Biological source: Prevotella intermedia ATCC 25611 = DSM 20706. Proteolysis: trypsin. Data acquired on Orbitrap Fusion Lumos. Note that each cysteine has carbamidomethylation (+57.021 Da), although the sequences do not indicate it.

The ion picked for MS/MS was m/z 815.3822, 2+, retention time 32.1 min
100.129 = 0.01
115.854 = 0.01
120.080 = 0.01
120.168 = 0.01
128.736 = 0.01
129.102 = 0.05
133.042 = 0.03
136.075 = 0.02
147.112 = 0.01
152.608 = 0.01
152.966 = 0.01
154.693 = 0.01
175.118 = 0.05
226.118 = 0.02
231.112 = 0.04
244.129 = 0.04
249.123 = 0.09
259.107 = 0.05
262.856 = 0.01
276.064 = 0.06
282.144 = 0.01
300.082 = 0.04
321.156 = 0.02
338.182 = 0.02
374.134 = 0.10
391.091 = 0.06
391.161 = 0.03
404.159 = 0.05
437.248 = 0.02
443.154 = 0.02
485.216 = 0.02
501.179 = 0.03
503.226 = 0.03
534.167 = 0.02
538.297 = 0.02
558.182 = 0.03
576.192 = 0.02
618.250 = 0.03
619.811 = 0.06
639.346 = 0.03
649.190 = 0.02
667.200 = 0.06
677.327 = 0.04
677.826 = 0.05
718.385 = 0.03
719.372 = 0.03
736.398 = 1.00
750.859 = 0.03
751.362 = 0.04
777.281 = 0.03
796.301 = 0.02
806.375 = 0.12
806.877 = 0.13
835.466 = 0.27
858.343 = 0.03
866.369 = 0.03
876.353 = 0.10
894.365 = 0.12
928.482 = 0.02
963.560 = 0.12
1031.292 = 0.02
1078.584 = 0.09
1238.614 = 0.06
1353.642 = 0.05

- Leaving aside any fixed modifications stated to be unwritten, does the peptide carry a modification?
  No, none to report.

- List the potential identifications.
  * EFDCDKVPTTVYR (99%)

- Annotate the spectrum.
  y6 at 736.398 | y7 at 835.466 | prec-H2O²⁺ 13C at 806.877 | y8 at 963.560 | prec-H2O²⁺ at 806.375 | b7 at 894.365 | b3-H2O at 374.134 | b7-H2O at 876.353 | a2 at 249.123 | y9 at 1078.584 | internal-DCD at 391.091 | internal-DC at 276.064 | y10 at 1238.614 | y10²⁺ at 619.811 | b5 at 667.200 | b2-H2O at 259.107 | y11 at 1353.642 | y1 at 175.118 | y11²⁺ 13C at 677.826 | internal-CDK at 404.159 | y11²⁺ at 677.327 | y12²⁺ 13C at 751.362 | internal-DK at 244.129 | internal-CDKV at 503.226 | Imm-C(cam) at 133.042 | a7 at 866.369 | y12²⁺ at 750.859 | y6-H2O at 718.385 | y6-NH3 at 719.372 | y5 at 639.346 | b6-H2O at 777.281 | y4 at 538.297 | y2 at 338.182 | b5-H2O at 649.190 | y3 at 437.248 | b4-H2O at 534.167 | y2-NH3 at 321.156 | Imm-Y at 136.075 | Imm-F at 120.080

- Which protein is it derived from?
  4-alpha-glucanotransferase (CTI18_09180, A0A2G8IDR8), residues 99 to 111; the same sequence is also encoded elsewhere (other genes: 10).

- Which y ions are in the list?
  y1, y2, y3, y4, y5, y6, y7, y8, y9, y10, y11 and y12.